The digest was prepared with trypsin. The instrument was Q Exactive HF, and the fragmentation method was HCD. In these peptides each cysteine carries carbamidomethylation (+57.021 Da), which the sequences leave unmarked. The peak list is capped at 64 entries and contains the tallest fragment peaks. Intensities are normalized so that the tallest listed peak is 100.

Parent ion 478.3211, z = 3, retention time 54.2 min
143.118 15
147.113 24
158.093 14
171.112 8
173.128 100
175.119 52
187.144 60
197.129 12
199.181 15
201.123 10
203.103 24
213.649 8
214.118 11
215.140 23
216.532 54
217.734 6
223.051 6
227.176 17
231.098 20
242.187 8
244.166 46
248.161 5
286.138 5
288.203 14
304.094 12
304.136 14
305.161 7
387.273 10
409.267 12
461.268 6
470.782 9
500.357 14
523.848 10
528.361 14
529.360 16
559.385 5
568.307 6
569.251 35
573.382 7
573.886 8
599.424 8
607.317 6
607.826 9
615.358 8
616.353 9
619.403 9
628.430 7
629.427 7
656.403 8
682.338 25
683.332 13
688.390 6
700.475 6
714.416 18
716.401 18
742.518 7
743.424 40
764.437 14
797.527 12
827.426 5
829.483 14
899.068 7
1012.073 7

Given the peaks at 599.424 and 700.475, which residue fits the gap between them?
Peak-to-peak difference 101.051; matches threonine (T), residue mass 101.048.

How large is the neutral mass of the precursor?
Computed: 1431.941 Da. Method: (m/z − 1.00728) × 3.

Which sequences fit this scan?
1. RLRPLPTVIVIR - almost certain

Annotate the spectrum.
158.093 is y1-NH3 | 175.119 is y1 | 213.649 is b3²⁺ | 288.203 is y2 | 387.273 is y3 | 409.267 is b3-NH3 | 500.357 is y4 | 523.848 is b9²⁺ | 573.382 is b10²⁺ | 573.886 is b10²⁺ 13C | 599.424 is y5 | 619.403 is b5-NH3 | 700.475 is y6 | 797.527 is y7

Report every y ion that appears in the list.
y1, y2, y3, y4, y5, y6 and y7.

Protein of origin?
DIRAS family GTPase 3 (DIRAS3, Q3ZBQ6), residues 15 to 26.

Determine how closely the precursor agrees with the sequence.
Since the calculated m/z is 478.3207, the error works out to +0.9 ppm.

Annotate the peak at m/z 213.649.
m/z 213.649, ion b3²⁺, the first 3 residues (RLR), charge 2+.